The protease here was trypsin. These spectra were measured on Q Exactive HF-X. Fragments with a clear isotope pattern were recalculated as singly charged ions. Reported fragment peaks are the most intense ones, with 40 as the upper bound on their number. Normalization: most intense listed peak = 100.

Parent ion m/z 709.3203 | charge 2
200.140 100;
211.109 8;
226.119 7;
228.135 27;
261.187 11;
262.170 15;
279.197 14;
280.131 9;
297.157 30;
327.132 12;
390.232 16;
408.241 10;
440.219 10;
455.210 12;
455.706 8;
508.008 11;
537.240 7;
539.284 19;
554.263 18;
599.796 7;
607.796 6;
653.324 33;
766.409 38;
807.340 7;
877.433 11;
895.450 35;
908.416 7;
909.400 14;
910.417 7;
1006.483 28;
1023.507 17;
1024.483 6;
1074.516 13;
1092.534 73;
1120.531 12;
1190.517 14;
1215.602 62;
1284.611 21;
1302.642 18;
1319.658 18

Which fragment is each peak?
y2 = 279.197, y3 = 408.241, y4 = 539.284, y5 = 653.324, y6 = 766.409, y7 = 895.450, y8 = 1023.507, y9 = 1190.517, b2 = 228.135, y2-H2O = 261.187, y2-NH3 = 262.170, y3-H2O = 390.232, y7-H2O = 877.433, y8-NH3 = 1006.483, y9-H3PO4 = 1092.534, b2-NH3 = 211.109, b3-H3PO4 = 297.157, b5-H3PO4 = 554.263, a2 = 200.140

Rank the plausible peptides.
#1 NIS[+79.9663]QELNMEQK[+4.0251] - 0.99

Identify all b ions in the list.
b2.

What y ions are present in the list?
y2, y3, y4, y5, y6, y7, y8 and y9.

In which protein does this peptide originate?
PHD finger protein 14 (PHF14, O94880), residues 934 to 944.